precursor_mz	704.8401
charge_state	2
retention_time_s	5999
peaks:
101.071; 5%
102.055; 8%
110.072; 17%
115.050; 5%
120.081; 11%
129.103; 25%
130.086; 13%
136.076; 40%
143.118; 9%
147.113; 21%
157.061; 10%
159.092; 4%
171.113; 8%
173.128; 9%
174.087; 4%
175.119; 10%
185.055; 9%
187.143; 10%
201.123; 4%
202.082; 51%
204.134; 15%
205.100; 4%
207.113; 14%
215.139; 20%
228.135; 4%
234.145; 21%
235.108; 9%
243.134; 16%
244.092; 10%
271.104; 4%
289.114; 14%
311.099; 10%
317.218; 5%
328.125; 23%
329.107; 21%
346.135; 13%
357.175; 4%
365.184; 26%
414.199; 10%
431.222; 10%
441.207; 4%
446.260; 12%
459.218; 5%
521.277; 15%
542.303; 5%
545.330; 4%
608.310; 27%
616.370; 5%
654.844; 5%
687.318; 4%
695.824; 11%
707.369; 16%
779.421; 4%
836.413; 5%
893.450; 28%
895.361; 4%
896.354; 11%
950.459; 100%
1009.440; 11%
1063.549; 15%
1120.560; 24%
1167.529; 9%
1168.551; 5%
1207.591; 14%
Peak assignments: 102.055 is imm E, 115.050 is GG internal, 129.103 is y1-18, 130.086 is y1-17, 143.118 is GL-28 internal, 147.113 is y1, 171.113 is GL internal, 174.087 is a2, 185.055 is b2-17, 202.082 is b2, 228.135 is GLG internal, 234.145 is y2, 244.092 is GGE internal, 271.104 is b3-18, 289.114 is b3, 328.125 is b4-18, 329.107 is b4-17, 346.135 is b4, 357.175 is LGGE internal, 365.184 is y3, 431.222 is a5, 441.207 is b5-18, 459.218 is b5, 521.277 is y5, 608.310 is y6, 695.824 is prec-18^2, 707.369 is y7, 836.413 is y8, 893.450 is y9, 950.459 is y10, 1063.549 is y11, 1120.560 is y12, 1207.591 is y13
Top candidate: SNSGLGGEVSGVMSK
Confidence in the match: 99%
Precursor error: -0.5 ppm; Share of listed intensity explained: 65%; Protein's organism: Homo sapiens; Precursor neutral mass: 1407.666 Da

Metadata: Taxon: Homo sapiens. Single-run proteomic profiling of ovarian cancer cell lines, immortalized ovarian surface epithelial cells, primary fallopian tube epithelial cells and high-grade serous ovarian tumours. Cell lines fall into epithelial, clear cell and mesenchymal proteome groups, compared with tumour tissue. Sample details: material: cell line; strain: TOV112DR. Proteins were digested with trypsin. The fragmentation method was HCD.